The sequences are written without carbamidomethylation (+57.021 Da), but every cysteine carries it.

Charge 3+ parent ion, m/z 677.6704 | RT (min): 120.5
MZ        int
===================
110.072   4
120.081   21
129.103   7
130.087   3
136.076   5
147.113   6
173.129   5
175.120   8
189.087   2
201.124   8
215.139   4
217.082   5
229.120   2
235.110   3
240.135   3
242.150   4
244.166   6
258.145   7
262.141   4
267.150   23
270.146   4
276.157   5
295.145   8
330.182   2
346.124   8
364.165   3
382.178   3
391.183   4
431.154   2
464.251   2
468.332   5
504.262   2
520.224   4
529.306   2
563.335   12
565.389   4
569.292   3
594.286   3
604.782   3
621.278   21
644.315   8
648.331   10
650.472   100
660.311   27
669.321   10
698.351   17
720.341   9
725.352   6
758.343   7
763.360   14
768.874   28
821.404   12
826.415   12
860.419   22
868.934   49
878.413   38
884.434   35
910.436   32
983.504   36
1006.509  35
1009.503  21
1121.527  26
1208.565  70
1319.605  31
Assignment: FFSLSLQSDKGTVTEDEK [99%]
Formula: C89H139N21O33
Calculated monoisotopic mass: 2029.9844 Da
Precursor mass error: +2.4 ppm
Intensity explained: 55%
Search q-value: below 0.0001
Observed mass: 2029.989 Da
Stretches of unproven order: L6-Q7, G11-T12
Fragment annotation: 1208.565 (y_11), 868.934 (y_16^2), 878.413 (y_8), 1006.509 (y_9), 1319.605 (y_12-NH3), 768.874 (y_14^2), 660.311 (y_12-NH3^2), 1121.527 (y_10), 267.150 (a_2), 860.419 (y_16-NH3^2), 120.081 (Imm-F), 621.278 (y_5), 720.341 (y_6), 346.124 (int. TED), 201.124 (int. SL), 295.145 (b_2), 258.145 (y_2-H2O), 129.103 (y_1-H2O), 725.352 (y_13^2), 147.113 (y_1), 276.157 (y_2), 173.129 (int. SL-CO), 391.183 (y_3), 242.150 (int. LQ), 520.224 (y_4), 604.782 (y_11^2), 364.165 (b_3-H2O), 382.178 (b_3), 130.087 (y_1-NH3), 235.110 (int. FS)

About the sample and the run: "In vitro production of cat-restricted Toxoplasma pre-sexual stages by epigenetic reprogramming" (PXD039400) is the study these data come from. Species in the dataset: Homo sapiens and Toxoplasma gondii RH. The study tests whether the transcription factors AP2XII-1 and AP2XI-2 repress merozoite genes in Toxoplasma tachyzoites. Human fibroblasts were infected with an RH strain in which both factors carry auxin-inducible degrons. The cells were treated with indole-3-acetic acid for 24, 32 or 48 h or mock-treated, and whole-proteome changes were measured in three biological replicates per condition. Infected human fibroblasts were lysed in cell lysis buffer. Proteins were stacked on a NuPAGE gel and digested in-gel with trypsin. NanoLC-MS/MS used a 200 cm µPAC column, a 360-min gradient and a Q Exactive HF. The sample: strain: RH AP2XII-1 mAID / AP2XI-2 mAID; material: infected human foreskin fibroblast cells; genotype: AP2XII-1 and AP2XI-2 conditional double knockdown (auxin-inducible degron); treatment: indole-3-acetic acid (AP2 depletion); time: 48 h; medium: DMEM with 10% fetal bovine serum. The protein sample was treated with trypsin for digestion. The peptides were measured on Q Exactive HF.